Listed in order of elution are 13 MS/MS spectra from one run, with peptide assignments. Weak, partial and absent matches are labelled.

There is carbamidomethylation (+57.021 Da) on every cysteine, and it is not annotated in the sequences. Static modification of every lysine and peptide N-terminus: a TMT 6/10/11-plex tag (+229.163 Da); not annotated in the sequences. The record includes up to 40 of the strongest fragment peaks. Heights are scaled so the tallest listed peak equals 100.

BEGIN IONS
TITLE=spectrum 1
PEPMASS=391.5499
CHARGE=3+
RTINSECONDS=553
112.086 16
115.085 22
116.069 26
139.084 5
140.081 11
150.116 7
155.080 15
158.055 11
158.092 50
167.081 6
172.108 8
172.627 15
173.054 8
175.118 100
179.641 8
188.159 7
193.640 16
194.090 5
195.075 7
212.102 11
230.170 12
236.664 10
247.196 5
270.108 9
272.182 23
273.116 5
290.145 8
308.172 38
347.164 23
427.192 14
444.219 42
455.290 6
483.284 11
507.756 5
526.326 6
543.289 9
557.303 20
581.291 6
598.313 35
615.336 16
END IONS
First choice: RNDLPGDR with an M+1 precursor
Estimated confidence: 0.99
Not ruled out: none
Peak identities:
* 112.09 = imm R-NH3
* 155.08 = internal PG
* 158.09 = y1-NH3
* 173.05 = internal GD
* 175.12 = y1
* 193.64 = b1++
* 230.17 = tag ion
* 270.11 = internal PGD
* 273.12 = y2-NH3
* 290.15 = y2
* 308.17 = b3++
* 347.16 = y3
* 427.19 = y4-NH3
* 444.22 = y4
* 483.28 = b2-NH3
* 557.30 = y5
* 598.31 = b3-NH3
* 615.34 = b3

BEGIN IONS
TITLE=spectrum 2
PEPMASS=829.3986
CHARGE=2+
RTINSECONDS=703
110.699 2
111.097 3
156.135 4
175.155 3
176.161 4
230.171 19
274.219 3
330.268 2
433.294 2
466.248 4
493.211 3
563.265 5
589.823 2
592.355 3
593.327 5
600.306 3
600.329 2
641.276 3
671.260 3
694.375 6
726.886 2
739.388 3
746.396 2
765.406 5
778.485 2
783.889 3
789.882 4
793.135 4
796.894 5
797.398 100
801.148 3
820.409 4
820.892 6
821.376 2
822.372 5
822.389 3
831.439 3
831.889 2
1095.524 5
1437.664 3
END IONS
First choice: AM(ox)DESNATCGK
Estimated confidence: 0.80
Not ruled out: another sequence or form, probability 0.20
Peak identities:
* 433.29 = y2
* 563.27 = b3
* 593.33 = y3
* 694.38 = y4
* 765.41 = y5
* 797.40 = precursor-CH4SO++
* 820.89 = precursor-NH3++
* 1095.52 = y8

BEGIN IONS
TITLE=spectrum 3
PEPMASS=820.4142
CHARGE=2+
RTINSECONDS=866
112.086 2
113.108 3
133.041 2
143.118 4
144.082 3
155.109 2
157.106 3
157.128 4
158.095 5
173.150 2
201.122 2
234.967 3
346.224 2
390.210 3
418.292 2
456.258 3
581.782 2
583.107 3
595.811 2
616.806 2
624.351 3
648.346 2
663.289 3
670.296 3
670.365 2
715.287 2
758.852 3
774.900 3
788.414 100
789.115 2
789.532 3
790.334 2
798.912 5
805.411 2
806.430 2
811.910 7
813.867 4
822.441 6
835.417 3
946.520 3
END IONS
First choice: GSM(ox)SGAVGTVSAASGR
Estimated confidence: 0.50
Not ruled out: another sequence or form, probability 0.50
Peak identities:
* 112.09 = imm R-NH3
* 158.10 = y1-NH3
* 346.22 = a2
* 390.21 = y4
* 788.41 = precursor-CH4SO++
* 805.41 = y9
* 811.91 = precursor-NH3++
* 835.42 = b7

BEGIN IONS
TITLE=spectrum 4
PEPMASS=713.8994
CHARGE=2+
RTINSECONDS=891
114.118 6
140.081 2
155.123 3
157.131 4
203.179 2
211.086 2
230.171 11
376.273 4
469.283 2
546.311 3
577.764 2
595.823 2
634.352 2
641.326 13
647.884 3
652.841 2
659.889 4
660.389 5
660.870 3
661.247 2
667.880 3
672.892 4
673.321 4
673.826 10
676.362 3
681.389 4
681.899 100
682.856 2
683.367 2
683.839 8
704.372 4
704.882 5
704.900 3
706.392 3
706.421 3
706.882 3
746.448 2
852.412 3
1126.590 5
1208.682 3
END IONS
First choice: ATSGASM(ox)VTK
Estimated confidence: 0.50
Not ruled out: another sequence or form, probability 0.50
Peak identities:
* 230.17 = tag ion
* 376.27 = y1
* 546.31 = b4
* 681.90 = precursor-CH4SO++
* 704.37 = b6
* 704.90 = precursor-H2O++
* 706.39 = y4-NH3
* 1126.59 = y9

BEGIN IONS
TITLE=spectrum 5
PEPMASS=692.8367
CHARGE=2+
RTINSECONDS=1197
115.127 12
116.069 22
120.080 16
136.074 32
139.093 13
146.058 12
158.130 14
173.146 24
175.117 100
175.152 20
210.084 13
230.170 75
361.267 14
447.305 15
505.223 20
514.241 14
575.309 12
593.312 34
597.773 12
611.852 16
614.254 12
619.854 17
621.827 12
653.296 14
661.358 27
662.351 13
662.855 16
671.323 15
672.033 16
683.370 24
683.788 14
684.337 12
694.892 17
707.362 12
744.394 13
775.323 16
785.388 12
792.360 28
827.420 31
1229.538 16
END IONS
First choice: TFDNPNYER
Estimated confidence: 0.40
Not ruled out: another sequence or form, probability 0.60
Peak identities:
* 120.08 = imm F
* 136.07 = imm Y
* 175.12 = y1
* 230.17 = tag ion
* 575.31 = b3-H2O
* 593.31 = b3
* 684.34 = precursor-NH3++
* 707.36 = b4
* 775.32 = y6-NH3
* 792.36 = y6

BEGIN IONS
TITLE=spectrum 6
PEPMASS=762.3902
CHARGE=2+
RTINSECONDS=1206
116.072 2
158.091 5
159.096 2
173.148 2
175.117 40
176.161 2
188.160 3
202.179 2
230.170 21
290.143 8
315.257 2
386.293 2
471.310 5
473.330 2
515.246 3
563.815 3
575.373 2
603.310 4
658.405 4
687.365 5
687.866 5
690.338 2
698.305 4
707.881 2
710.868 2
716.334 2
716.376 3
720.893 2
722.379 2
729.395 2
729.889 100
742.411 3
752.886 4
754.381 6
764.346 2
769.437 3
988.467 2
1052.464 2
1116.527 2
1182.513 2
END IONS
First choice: LQSQM(ox)SALEDR with an M+1 precursor
Estimated confidence: 0.99
Not ruled out: none
Peak identities:
* 158.09 = y1-NH3
* 175.12 = y1
* 230.17 = tag ion
* 290.14 = y2
* 315.26 = a1
* 471.31 = b2
* 515.25 = y4-NH3
* 603.31 = y5
* 690.34 = y6
* 729.89 = precursor-CH4SO++
* 752.89 = precursor-H2O++
* 769.44 = b5-CH4SO
* 988.47 = y9-CH4SO
* 1052.46 = y9
* 1116.53 = y10-CH4SO

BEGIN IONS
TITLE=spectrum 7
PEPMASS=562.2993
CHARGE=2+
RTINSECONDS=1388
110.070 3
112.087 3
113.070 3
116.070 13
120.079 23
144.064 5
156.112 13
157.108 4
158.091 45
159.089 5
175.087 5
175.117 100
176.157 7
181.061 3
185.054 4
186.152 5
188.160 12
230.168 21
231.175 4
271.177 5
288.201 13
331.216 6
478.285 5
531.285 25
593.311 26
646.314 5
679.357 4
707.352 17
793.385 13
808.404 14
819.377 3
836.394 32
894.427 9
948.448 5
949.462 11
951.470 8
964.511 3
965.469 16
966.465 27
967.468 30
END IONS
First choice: TFDNELR
Estimated confidence: 0.99
Not ruled out: none
Peak identities:
* 112.09 = imm R-NH3
* 120.08 = imm F
* 157.11 = y1-H2O
* 158.09 = y1-NH3
* 175.12 = y1
* 230.17 = tag ion
* 271.18 = y2-NH3
* 288.20 = y2
* 331.22 = b1
* 478.29 = b2
* 531.29 = y4
* 593.31 = b3
* 646.31 = y5
* 679.36 = a4
* 707.35 = b4
* 793.39 = y6
* 808.40 = a5
* 836.39 = b5

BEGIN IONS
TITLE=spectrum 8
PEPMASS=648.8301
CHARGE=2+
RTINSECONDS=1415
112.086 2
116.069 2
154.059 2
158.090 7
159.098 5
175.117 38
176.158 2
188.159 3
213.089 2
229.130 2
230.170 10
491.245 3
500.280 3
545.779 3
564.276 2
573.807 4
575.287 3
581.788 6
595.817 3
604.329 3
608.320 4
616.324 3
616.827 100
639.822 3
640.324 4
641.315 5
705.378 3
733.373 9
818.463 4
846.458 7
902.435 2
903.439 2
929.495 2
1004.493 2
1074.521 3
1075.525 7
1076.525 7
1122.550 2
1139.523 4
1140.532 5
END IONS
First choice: TCLELM(ox)ER
Estimated confidence: 0.98
Not ruled out: none
Peak identities:
* 112.09 = imm R-NH3
* 158.09 = y1-NH3
* 175.12 = y1
* 230.17 = tag ion
* 491.25 = b2
* 500.28 = y4-CH4SO
* 564.28 = y4
* 604.33 = b3
* 616.83 = precursor-CH4SO++
* 639.82 = precursor-H2O++
* 640.32 = precursor-H2O++ iso1
* 705.38 = a4
* 733.37 = b4
* 818.46 = a5
* 846.46 = b5
* 902.44 = y7-CH4SO
* 929.50 = b6-CH4SO
* 1122.55 = b7

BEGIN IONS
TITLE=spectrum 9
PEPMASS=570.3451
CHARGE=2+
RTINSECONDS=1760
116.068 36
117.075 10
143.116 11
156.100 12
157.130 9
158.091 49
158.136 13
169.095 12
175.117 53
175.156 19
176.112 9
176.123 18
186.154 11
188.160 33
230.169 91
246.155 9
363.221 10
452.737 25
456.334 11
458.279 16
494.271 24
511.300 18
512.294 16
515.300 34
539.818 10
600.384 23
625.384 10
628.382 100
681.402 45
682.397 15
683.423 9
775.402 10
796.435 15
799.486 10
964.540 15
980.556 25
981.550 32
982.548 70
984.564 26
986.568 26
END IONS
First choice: LDGIPPAAR with an M+1 precursor
Estimated confidence: 0.99
Not ruled out: none
Peak identities:
* 158.09 = y1-NH3
* 175.12 = y1
* 230.17 = tag ion
* 246.16 = y2
* 458.28 = b2
* 494.27 = y5-NH3
* 511.30 = y5
* 515.30 = b3
* 628.38 = b4
* 681.40 = y7
* 796.44 = y8

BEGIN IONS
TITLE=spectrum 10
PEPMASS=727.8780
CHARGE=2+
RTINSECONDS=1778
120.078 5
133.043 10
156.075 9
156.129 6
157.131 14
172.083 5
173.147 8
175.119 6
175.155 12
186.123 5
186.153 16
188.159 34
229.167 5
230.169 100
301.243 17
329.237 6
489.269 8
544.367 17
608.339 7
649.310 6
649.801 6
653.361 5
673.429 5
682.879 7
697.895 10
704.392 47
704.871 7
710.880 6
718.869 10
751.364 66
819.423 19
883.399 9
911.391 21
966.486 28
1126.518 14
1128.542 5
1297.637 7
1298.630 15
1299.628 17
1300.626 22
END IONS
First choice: VCFDCPAK
Estimated confidence: 0.99
Not ruled out: none
Peak identities:
* 120.08 = imm F
* 133.04 = imm C(cam)
* 230.17 = tag ion
* 301.24 = a1
* 329.24 = b1
* 489.27 = b2
* 544.37 = y3
* 608.34 = a3
* 704.39 = y4
* 718.87 = precursor-H2O++
* 751.36 = b4
* 819.42 = y5
* 883.40 = a5
* 911.39 = b5
* 966.49 = y6
* 1126.52 = y7

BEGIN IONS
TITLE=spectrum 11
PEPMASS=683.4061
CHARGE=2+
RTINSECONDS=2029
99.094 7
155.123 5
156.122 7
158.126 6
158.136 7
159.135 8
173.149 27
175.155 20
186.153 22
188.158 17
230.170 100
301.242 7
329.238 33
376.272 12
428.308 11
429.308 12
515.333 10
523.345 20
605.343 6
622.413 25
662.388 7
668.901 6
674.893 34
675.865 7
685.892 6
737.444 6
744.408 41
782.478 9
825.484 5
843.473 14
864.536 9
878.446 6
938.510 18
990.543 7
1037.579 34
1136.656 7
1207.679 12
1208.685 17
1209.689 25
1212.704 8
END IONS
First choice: VVSNDVFK
Estimated confidence: 0.99
Not ruled out: none
Peak identities:
* 230.17 = tag ion
* 301.24 = a1
* 329.24 = b1
* 376.27 = y1
* 428.31 = b2
* 515.33 = b3
* 523.35 = y2
* 622.41 = y3
* 674.89 = precursor-NH3++
* 737.44 = y4
* 744.41 = b5
* 843.47 = b6
* 938.51 = y6
* 990.54 = b7
* 1037.58 = y7

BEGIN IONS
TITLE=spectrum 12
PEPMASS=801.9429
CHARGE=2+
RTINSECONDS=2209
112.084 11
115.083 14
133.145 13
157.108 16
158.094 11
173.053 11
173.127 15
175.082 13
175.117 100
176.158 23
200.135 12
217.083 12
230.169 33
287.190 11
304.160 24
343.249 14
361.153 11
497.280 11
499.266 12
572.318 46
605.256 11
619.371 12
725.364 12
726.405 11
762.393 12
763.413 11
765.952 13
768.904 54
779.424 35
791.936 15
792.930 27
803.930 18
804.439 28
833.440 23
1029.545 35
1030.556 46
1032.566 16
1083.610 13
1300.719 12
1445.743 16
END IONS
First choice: NLDPVLTTVDER with an M+2 precursor
Estimated confidence: 0.70
Not ruled out: another sequence or form, probability 0.30
Peak identities:
* 157.11 = y1-H2O
* 158.09 = y1-NH3
* 175.12 = y1
* 230.17 = tag ion
* 304.16 = y2
* 572.32 = b3
* 791.94 = precursor-H2O++
* 833.44 = y7
* 1029.55 = y9
* 1030.56 = y9 iso1
* 1083.61 = b8

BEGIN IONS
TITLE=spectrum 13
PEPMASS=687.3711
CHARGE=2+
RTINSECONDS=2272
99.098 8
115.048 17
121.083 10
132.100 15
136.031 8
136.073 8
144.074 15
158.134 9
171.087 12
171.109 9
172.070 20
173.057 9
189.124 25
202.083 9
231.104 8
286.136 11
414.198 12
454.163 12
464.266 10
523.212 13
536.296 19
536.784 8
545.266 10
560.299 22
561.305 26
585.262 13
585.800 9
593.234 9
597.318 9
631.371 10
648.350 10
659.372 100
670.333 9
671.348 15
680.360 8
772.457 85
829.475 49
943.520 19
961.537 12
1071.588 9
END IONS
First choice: CVAVIGNQNGL
Estimated confidence: 0.99
Not ruled out: none
Peak identities:
* 132.10 = y1
* 172.07 = internal GN
* 189.12 = y2
* 286.14 = y3-NH3
* 414.20 = y4-NH3
* 545.27 = y5
* 560.30 = b3
* 585.26 = y6-NH3
* 659.37 = b4
* 772.46 = b5
* 829.48 = b6
* 943.52 = b7
* 1071.59 = b8

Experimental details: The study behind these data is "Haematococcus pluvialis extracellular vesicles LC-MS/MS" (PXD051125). Experimental condition: organism: Haematococcus pluvialis; material: extracellular vesicles from culture medium; treatment: high light (350 µmol/m2/s) and sodium acetate (45 mM) stress; extract: exosome protein extraction kit, tryptic peptides; method: TMT labelling, HPLC fractionation, LC-MS/MS. The protein sample was treated with trypsin for digestion.